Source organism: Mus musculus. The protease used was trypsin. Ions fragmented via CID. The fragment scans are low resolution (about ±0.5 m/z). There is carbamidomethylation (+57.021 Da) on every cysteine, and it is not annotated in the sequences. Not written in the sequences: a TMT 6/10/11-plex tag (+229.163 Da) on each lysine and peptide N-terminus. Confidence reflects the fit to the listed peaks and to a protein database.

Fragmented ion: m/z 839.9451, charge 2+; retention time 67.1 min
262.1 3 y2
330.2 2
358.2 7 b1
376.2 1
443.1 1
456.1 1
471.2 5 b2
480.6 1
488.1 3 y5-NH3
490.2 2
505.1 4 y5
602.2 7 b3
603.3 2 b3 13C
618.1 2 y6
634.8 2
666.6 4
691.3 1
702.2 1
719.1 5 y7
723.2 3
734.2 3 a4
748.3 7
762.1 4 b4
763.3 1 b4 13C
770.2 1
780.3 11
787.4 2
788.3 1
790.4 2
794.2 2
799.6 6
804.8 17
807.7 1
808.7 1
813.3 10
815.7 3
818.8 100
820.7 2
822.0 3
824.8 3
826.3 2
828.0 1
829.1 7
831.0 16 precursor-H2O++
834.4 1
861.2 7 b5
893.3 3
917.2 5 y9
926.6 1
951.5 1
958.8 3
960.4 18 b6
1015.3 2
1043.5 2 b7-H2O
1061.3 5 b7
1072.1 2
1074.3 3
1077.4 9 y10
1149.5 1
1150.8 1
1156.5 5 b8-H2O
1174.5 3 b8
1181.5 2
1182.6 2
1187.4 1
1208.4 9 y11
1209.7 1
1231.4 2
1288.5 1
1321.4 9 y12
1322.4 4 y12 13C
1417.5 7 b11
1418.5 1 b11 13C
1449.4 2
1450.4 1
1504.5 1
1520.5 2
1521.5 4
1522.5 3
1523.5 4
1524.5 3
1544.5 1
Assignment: QLMCVVTLGGESR, high, 99%
Elemental formula: C67[13C]4H124N19[15N]O22S2
Calculated mass: 1677.8745 Da
Error: +0.7 ppm
Matched intensity: 37%
Backbone bonds with an ion: 9 of 12
Protein match: Intercellular adhesion molecule 5 (Icam5, Q60625)
Species: Mus musculus